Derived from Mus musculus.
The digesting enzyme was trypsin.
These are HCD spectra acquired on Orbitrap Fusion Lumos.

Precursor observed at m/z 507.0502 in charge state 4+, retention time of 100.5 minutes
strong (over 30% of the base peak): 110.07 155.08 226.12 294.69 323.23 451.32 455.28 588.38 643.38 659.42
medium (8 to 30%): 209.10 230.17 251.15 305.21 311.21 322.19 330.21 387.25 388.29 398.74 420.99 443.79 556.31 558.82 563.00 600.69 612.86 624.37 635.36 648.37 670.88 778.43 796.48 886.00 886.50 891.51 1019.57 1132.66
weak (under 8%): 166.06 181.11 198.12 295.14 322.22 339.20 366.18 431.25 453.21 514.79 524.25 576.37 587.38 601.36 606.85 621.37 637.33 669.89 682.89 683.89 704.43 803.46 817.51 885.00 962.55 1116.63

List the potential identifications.
1. [+304.2071]-PGALSALSDLHAHK[+304.2071] - confident

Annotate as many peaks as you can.
110.07 = imm(H), 181.11 = HA-CO internal, 209.10 = HA internal, 251.15 = LH internal, 294.69 = y2 2+, 305.21 = whole tag, 322.19 = LHA internal, 330.21 = y3 2+, 366.18 = DLH internal, 398.74 = y4 2+, 451.32 = y1, 453.21 = SDLH internal, 455.28 = y5 2+, 556.31 = y7 2+, 588.38 = y2, 612.86 = y8 2+, 648.37 = y9 2+, 659.42 = y3, 682.89 = y10-H2O 2+, 683.89 = b11 2+, 796.48 = y4, 803.46 = y13-H2O 2+, 1116.63 = b9

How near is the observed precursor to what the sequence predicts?
The theoretical m/z is 507.0489, which gives an error of +2.6 ppm.